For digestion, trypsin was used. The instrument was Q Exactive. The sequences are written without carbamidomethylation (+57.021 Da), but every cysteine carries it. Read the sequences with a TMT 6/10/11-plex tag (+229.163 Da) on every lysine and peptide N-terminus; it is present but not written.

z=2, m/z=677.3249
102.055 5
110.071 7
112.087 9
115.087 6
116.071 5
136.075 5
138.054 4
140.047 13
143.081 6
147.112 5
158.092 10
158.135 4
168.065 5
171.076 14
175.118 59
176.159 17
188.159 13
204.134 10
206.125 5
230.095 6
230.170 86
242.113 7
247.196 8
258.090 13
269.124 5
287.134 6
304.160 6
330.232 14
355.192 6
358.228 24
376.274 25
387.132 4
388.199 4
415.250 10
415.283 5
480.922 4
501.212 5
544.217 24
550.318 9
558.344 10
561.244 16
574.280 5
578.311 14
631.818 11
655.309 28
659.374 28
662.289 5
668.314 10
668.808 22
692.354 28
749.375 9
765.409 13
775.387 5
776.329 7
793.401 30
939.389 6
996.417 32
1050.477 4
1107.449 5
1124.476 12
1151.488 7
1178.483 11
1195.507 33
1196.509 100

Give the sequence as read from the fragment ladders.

The precursor appears at m/z 677.3249 with charge 2+; its neutral mass is 1352.635 Da.

y ions: C-terminus first, starting mass water plus a proton (19.018):
y1 175.118: +156.100 = R
y2 304.160: +129.042 = E
y4 561.244: +257.084 = a mass that would fit C(+57.02) + P, or E + Q
y5 662.289: +101.045 = T
y6 776.329: +114.040 = N
y7 939.389: +163.060 = Y
y8 996.417: +57.028 = G
From the end of the y ladder to the whole peptide (MH+): 357.23 = Q with the terminal +229.16

b fragments, read from the N-terminus, starting with one proton (1.007):
b1 358.228: +357.221 = Q with the terminal +229.16
b2 415.250: +57.022 = G
b3 578.311: +163.061 = Y
b4 692.354: +114.043 = N
b5 793.401: +101.047 = T
b7 1050.477: +257.076 = a mass that would fit C(+57.02) + P
Difference between MH+ less water and the last b ion: 285.15 = a mass that would fit E + R, or V + W

Combined: QGYNT{257.076}ER. These steps give only the mass of each gap.

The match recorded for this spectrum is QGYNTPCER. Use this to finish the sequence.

The gap of 257.076 is PC(cam), calculated 257.083.
Calculated mass 1352.635 Da; observed 1352.635 Da.

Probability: 99%
Fragment assignments: 102.055 (immonium E) | 112.087 (immonium R-17) | 136.075 (immonium Y) | 158.092 (y1-17) | 175.118 (y1) | 230.170 (whole tag) | 287.134 (y2-17) | 304.160 (y2) | 330.232 (a1) | 358.228 (b1) | 387.132 (internal-PCE) | 415.250 (b2) | 544.217 (y4-17) | 550.318 (a3) | 561.244 (y4) | 578.311 (b3) | 662.289 (y5) | 668.314 (prec-18^2) | 668.808 (prec-17^2) | 692.354 (b4) | 765.409 (a5) | 775.387 (b5-18) | 776.329 (y6) | 793.401 (b5) | 939.389 (y7) | 996.417 (y8) | 1050.477 (b7)